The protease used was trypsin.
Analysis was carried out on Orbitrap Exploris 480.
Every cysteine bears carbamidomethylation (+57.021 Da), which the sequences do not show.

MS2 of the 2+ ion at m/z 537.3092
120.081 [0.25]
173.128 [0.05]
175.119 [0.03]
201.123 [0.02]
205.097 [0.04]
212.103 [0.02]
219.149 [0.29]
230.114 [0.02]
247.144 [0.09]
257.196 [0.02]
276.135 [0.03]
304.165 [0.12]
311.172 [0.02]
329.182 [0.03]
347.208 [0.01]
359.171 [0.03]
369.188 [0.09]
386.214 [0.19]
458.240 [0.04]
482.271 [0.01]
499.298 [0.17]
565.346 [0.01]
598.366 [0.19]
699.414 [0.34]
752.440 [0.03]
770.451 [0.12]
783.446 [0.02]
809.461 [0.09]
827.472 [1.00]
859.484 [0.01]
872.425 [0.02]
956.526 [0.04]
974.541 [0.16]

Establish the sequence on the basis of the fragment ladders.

Precursor at m/z 537.3092 and 2+, hence neutral mass 1072.604 Da.

y series, read from the C-terminus, starting from water plus a proton (19.018):
y1 175.119: +156.101 = R
y3 386.214: +211.095 = a mass that would fit N + P
y4 499.298: +113.084 = L/I
y5 598.366: +99.068 = V
y6 699.414: +101.048 = T
y7 770.451: +71.037 = A
y8 827.472: +57.021 = G
y9 974.541: +147.069 = F
Remaining mass between the last y ion and MH+: 99.07 = V

b-ion series, N-terminus onward, starting at 1.007 (a proton):
b2 247.144: +246.137 = a mass that would fit F + V
b3 304.165: +57.021 = G

What the steps support is VFGATVL[211.095 Da]R; they leave the rest open. Read L as L or I.

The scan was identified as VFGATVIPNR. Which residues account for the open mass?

PN accounts for the 211.095 gap (calc. 211.096).
Total: 1072.603 Da calculated, 1072.604 Da from the precursor.

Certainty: 0.99
Ions assigned:
120.08 Imm-F
173.13 internal-TV-28
175.12 y1
201.12 internal-TV
205.10 internal-FG
212.10 internal-PN
219.15 a2
230.11 internal-GAT
247.14 b2
276.14 internal-FGA
304.17 b3
329.18 internal-GATV
369.19 y3-17
386.21 y3
458.24 b5-18
482.27 y4-17
499.30 y4
598.37 y5
699.41 y6
752.44 y7-18
770.45 y7
809.46 y8-18
827.47 y8
956.53 y9-18
974.54 y9